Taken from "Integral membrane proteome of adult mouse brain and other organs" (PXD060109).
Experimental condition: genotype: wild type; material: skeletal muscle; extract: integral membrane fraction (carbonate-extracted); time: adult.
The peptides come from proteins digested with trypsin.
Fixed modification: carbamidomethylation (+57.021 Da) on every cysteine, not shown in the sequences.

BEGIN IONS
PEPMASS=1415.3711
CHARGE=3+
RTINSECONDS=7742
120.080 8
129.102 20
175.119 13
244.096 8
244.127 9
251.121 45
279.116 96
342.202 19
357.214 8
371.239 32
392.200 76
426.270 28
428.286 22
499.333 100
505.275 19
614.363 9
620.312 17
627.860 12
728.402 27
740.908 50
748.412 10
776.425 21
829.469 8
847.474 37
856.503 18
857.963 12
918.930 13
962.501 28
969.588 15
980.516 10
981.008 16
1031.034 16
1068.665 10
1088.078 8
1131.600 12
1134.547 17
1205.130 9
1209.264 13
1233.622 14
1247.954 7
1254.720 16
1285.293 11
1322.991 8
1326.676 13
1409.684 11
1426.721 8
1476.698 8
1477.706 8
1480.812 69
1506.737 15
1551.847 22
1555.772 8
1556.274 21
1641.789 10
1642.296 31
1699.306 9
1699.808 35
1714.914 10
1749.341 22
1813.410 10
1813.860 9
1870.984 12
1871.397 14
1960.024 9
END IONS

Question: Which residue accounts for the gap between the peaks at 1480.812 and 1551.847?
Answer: Gap 71.035: alanine (A), residue mass 71.037.

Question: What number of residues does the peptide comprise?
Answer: Peptide length = 38 residues.

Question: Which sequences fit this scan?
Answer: MFIIDKVDGDVCSLNEFSITGSTYAPEGEVLKNDKPVR
P(correct): 99%
Lower-ranked matches: nothing close

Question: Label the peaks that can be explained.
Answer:
120.080 Imm-F
175.119 y1
244.127 int. DK
251.121 a2
279.116 b2
342.202 int. IID
357.214 int. IDK
371.239 y3
392.200 b3
499.333 y4
614.363 y5
620.312 b5
627.860 y11++
728.402 y6
740.908 y13++
748.412 b6
776.425 y14++
829.469 b7-H2O
847.474 b7
856.503 y7
857.963 y15++
918.930 b16++
962.501 b8
969.588 y8
980.516 y18++
1031.034 y19++
1068.665 y9
1134.547 b10
1233.622 b11
1254.720 y11
1409.684 precursor-NH3+++
1480.812 y13
1551.847 y14
1555.772 y28++
1556.274 y28++ iso1
1641.789 y30++
1642.296 y30++ iso1
1699.306 y31++
1699.808 y31++ iso1
1714.914 y15
1960.024 y18

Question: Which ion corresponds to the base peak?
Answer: The signal at m/z 499.333 is annotated y4: the last 4 residues (KPVR), charge 1+.

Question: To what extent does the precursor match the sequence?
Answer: The m/z should be 1415.3678 in theory, so the error is +2.3 ppm.

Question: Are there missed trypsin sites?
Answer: n = 2; after K6 and K32.